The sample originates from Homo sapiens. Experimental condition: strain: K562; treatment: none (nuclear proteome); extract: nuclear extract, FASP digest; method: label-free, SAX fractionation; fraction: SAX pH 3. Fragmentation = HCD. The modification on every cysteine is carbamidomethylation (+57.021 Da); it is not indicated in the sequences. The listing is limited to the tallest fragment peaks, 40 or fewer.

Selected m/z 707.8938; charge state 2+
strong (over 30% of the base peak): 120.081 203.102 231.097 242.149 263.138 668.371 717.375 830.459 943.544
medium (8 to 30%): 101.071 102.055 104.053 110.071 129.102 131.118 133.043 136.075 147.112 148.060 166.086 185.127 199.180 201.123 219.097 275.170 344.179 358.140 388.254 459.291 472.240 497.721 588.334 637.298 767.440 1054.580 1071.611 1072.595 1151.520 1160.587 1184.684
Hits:
  TELQLIEEALQK (0.99)
Mass error: +1.1 ppm
Matched intensity: 60%
Bond coverage: 10 of 11
Precursor neutral mass: 1413.773 Da
Residues the ladder does not order: T1-E2
Peaks accounted for: 101.071 is imm Q; 102.055 is imm E; 129.102 is y1-H2O+; 147.112 is y1+; 185.127 is AL internal; 203.102 is a2+; 231.097 is b2+; 242.149 is LQ internal; 275.170 is y2+; 344.179 is b3+; 388.254 is y3+; 459.291 is y4+; 472.240 is b4+; 588.334 is y5+; 717.375 is y6+; 830.459 is y7+; 943.544 is y8+; 1054.580 is y9-NH3+; 1184.684 is y10+